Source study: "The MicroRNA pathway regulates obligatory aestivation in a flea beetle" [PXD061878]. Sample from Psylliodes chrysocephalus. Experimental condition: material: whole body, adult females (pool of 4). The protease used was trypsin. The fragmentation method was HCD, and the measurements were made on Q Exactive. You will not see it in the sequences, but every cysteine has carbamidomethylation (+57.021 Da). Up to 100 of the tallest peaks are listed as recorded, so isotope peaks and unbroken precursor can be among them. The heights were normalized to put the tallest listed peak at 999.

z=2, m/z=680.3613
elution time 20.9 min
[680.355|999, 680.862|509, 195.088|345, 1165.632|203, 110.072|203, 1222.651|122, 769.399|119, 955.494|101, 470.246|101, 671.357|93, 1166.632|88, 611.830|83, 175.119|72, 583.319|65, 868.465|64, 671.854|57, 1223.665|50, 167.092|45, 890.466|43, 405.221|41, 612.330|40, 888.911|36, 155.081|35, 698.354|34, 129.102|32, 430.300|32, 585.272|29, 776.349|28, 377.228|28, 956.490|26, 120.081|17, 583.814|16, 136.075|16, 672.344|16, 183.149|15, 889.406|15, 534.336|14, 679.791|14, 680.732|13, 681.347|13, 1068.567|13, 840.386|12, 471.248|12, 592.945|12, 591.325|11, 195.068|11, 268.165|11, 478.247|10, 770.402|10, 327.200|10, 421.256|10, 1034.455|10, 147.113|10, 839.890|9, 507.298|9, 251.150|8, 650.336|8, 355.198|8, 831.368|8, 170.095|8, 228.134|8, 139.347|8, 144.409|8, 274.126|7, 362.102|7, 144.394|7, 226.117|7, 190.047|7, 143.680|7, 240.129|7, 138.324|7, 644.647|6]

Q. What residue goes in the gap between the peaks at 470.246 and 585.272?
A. The spacing of 115.026 matches aspartate (D), whose residue mass is 115.027.

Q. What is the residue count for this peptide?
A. It contains 13 residues.

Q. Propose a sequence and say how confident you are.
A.
- HGPISVAIDASHR | 0.99

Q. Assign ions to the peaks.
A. parent^2+ at 680.355, parent^2+ 13C at 680.862, b2 at 195.088, y11 at 1165.632, imm. H at 110.072, y12 at 1222.651, y7 at 769.399, y9 at 955.494, y4 at 470.246, parent-18^2+ at 671.357, y11 13C at 1166.632, y12^2+ at 611.830, y1 at 175.119, y11^2+ at 583.319, y8 at 868.465, parent-18^2+ 13C at 671.854, y12 13C at 1223.665, a2 at 167.092, b9 at 890.466, b4 at 405.221, y12^2+ 13C at 612.330, GP internal at 155.081, y6 at 698.354, y5 at 585.272, a4 at 377.228, y9 13C at 956.490, y10 at 1068.567, y4 13C at 471.248, b6 at 591.325, GPI internal at 268.165, y9^2+ at 478.247, y7 13C at 770.402, GPIS internal at 355.198, b3-18 at 274.126